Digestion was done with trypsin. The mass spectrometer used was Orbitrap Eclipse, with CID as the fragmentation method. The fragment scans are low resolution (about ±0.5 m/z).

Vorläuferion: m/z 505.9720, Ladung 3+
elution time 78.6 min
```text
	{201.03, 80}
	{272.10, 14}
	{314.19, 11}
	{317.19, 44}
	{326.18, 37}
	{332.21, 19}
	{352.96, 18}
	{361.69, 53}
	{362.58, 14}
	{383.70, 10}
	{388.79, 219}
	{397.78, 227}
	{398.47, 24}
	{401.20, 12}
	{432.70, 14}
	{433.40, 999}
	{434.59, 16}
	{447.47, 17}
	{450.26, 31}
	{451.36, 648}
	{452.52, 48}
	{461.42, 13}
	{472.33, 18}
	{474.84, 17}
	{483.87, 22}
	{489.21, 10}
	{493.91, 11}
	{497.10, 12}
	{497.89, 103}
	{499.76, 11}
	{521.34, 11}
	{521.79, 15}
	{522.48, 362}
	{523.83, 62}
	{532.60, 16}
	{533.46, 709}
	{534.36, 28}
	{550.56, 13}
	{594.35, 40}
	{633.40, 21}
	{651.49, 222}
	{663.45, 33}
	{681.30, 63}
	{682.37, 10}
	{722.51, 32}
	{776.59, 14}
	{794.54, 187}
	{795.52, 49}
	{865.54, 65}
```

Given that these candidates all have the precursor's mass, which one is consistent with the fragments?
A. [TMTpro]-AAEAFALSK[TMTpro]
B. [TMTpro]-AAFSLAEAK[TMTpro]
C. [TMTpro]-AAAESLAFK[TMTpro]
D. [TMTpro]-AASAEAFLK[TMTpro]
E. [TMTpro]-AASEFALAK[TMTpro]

B; [TMTpro]-AAFSLAEAK[TMTpro].

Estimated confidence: 99%
Ions assigned:
- y3 2+, 326.18
- y4 2+, 361.69
- b5-H2O 2+, 388.79
- b5 2+, 397.78
- b6 2+ or y1-H2O, 433.40
- y1, 451.36
- y1 isotope, 452.52
- b7 2+, 497.89
- y2, 522.48
- b8 2+, 533.46
- b3, 594.35
- y3-H2O, 633.40
- y3, 651.49
- b4-H2O, 663.45
- b4, 681.30
- b4 isotope, 682.37
- y4, 722.51
- b5, 794.54
- b5 isotope, 795.52
- b6, 865.54